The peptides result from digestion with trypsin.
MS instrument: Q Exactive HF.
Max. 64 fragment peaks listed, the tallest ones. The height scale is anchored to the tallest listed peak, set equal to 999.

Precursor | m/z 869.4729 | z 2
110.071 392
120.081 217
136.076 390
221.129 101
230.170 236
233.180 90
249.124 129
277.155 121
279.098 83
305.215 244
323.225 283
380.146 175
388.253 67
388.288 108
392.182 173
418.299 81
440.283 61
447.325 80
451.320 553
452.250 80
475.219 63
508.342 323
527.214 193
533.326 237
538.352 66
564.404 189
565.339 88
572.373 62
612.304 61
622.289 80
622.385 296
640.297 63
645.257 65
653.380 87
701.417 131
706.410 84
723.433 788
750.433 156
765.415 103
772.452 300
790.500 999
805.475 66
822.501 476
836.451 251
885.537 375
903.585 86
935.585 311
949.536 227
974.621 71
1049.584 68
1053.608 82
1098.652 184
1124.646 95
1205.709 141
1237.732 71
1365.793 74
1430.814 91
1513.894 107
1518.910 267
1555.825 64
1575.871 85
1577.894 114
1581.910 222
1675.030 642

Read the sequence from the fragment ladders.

Since the precursor at m/z 869.4729 has charge 2+, its neutral mass is 1736.931 Da.

y fragments, read from the C-terminus, starting with one water and one proton (19.018):
y1 451.320: +432.302 = K(+304.21)
y2 508.342: +57.022 = G
y3 622.385: +114.043 = N
y4 723.433: +101.048 = T
y5 822.501: +99.068 = V
y6 935.585: +113.084 = L/I
y7 1098.652: +163.067 = Y
Delta (MH+ - last y): 639.29 = a gap (residues unknown)

Reading the b ions from the N-terminus, with a proton (1.007) as the start:
b2 249.124: +248.117 = possibly F + T (order not shown)
b4 527.214: +278.090 = possibly D + Y, or F + M, or M + M(+15.99) (order not shown)
b5 640.297: +113.083 = L/I

Reading, N- to C-terminus: [gap 248.117][gap 278.090]LYLVTNGK(+304.21) (unresolved stretches are given as masses). Read L as L or I.

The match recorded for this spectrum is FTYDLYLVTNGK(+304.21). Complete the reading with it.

- FT: calculated 248.116, observed 248.117
- YD: calculated 278.090, observed 278.090
Calculated mass 1736.931 Da; observed 1736.931 Da.

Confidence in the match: 99%
Assigned peaks: immonium F = 120.08 | immonium Y = 136.08 | a2 = 221.13 | b2 = 249.12 | cleaved tag = 305.22 | internal-TYD = 380.15 | internal-YDL = 392.18 | y1 = 451.32 | y2 = 508.34 | b4 = 527.21 | a5 = 612.30 | b5-H2O = 622.29 | y3 = 622.39 | b5 = 640.30 | y4-NH3 = 706.41 | y4 = 723.43 | y5-NH3 = 805.48 | y5 = 822.50 | y6 = 935.59 | y7 = 1098.65